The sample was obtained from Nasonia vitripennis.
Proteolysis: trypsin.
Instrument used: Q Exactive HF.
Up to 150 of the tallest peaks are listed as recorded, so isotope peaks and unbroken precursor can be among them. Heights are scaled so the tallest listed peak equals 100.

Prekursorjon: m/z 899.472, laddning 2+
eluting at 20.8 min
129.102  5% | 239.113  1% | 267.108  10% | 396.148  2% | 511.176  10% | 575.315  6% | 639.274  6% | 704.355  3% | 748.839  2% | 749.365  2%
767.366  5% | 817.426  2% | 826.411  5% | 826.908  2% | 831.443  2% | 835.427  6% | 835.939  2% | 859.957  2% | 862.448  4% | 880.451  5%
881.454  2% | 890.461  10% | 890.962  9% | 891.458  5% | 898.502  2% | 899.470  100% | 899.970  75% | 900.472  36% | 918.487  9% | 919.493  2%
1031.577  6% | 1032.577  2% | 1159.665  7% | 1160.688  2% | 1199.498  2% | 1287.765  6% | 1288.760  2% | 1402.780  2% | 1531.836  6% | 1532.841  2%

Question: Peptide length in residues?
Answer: 16 residues long.

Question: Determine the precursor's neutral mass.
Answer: Take the m/z, subtract 1.00728, multiply what remains by 2, and you get 1796.929 Da.

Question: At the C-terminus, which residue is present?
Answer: K, lysine.

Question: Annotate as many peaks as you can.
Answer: 575.32 (y6), 704.36 (y7 +E), 817.43 (y8 +L), 918.49 (y9 +T), 1031.58 (y10 +I), 1159.67 (y11 +K), 1287.77 (y12 +K), 1402.78 (y13 +D), 1531.84 (y14 +E), 267.11 (b2 +HE), 396.15 (b3 +E), 511.18 (b4 +D), 639.27 (b5 +K), 767.37 (b6 +K), 880.45 (b7 +I), 826.41 (b15++), 129.10 (y1-H2O), 749.37 (b6-H2O), 862.45 (b7-H2O), 239.11 (a2), 890.46 (prec-H2O++), 899.47 (prec++), 826.91 (b15++ M+1), 881.45 (b7 M+1), 890.96 (prec-H2O++ M+1), 891.46 (prec-H2O++ M+2), 899.97 (prec++ M+1), 900.47 (prec++ M+2), 919.49 (y9 M+1), 1032.58 (y10 M+1), 1288.76 (y12 M+1), 1532.84 (y14 M+1)

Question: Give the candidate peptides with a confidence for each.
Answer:
1. HEEDKKITLEGNGSLK [very strong]

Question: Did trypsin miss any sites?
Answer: Yes; the enzyme missed 2, after K5 and K6.

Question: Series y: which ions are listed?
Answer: y6, y7, y8, y9, y10, y11, y12, y13 and y14.